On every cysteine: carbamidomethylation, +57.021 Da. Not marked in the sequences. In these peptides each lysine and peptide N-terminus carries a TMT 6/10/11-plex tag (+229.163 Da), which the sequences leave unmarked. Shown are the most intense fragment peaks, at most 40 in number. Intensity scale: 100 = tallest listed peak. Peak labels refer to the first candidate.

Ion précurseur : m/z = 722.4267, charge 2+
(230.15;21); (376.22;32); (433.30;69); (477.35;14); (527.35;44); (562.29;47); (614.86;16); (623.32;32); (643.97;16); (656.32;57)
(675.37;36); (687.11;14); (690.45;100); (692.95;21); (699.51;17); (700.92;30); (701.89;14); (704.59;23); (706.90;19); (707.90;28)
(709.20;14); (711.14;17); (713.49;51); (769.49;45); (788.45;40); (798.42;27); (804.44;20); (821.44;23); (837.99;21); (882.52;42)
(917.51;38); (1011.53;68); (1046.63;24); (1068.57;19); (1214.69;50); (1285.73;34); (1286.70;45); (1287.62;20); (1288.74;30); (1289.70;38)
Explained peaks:
- y1, 376.22
- y2, 433.30
- y3, 562.29
- y4, 675.37
- y5, 788.45
- y6, 917.51
- y7, 1046.63
- b3, 527.35
- b4, 656.32
- b5, 769.49
- b6, 882.52
- b7, 1011.53
- b8, 1068.57
- precursor-H2O++, 713.49
Top candidate: PAEELLEGK (confidence 0.99)
Modified residues: only the fixed ones | Elemental formula: C59[13C]8H112N12[15N]2O20 | Monoisotopic mass: 1442.8386 Da | Explained intensity: 47% | Protein match: DNA repair and recombination protein RAD54-like (RAD54L, Q92698) | Protein positions: 433-441 | Species: Homo sapiens | Stretches of unproven order: P1-A2

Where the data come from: The sample derives from Homo sapiens. Recorded for this sample: run type: fraction series; strain: Jurkat; material: cells; health: T-cell acute lymphoblastic leukemia cell line; time: 4 hours; tmt channels: vehicle (DMSO) x3, ALV1 1 µM, ALV2 1 µM; fraction: 5. The sample was digested using trypsin. Acquisition details: instrument Orbitrap Fusion Lumos, fragmentation CID. MS2 resolution: low (0.5 m/z tolerance).